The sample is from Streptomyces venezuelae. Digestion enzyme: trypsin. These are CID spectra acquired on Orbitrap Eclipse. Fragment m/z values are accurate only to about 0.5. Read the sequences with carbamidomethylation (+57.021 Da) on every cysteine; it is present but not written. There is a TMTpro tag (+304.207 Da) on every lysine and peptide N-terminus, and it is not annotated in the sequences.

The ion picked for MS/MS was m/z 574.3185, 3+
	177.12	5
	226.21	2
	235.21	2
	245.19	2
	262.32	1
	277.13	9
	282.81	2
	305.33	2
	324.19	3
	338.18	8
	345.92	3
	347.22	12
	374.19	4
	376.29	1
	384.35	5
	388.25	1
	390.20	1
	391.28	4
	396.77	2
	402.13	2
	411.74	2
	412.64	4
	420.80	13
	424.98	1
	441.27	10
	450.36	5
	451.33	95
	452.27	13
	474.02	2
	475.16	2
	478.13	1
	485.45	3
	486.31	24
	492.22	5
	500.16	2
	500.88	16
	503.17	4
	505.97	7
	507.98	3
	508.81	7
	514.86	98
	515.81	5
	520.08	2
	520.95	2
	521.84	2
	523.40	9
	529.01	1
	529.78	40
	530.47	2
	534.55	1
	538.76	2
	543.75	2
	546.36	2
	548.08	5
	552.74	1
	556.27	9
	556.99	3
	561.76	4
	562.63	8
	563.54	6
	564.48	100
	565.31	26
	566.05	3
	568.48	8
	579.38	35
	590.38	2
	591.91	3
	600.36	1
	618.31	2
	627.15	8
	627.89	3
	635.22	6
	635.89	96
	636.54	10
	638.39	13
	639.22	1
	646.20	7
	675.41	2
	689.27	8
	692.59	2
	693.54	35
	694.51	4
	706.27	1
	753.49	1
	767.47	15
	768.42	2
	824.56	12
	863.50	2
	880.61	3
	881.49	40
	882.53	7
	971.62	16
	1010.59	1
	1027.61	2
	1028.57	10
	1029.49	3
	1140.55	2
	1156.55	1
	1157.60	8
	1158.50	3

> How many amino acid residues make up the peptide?
Residues: 9.

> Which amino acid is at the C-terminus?
K = lysine.

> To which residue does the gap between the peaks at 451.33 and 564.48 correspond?
Observed 113.15, residue mass 113.08, matched to leucine or isoleucine (L/I).

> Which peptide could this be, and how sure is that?
* FADENFELK: 0.99

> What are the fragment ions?
451.33	y1
564.48	y2
282.81	y2^2
693.54	y3
347.22	y3^2
420.80	y4^2
523.40	b2
638.39	b3
767.47	b4
384.35	b4^2
881.49	b5
441.27	b5^2
1028.57	b6
514.86	b6^2
1157.60	b7
579.38	b7^2
565.31	y2 iso1
639.22	b3 iso1
694.51	y3 iso1
768.42	b4 iso1
882.53	b5 iso1
1029.49	b6 iso1
1158.50	b7 iso1

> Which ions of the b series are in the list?
b2, b3, b4, b5, b6 and b7.

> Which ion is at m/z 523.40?
It is b2 at m/z 523.40: the first 2 residues (FA), charge 1+.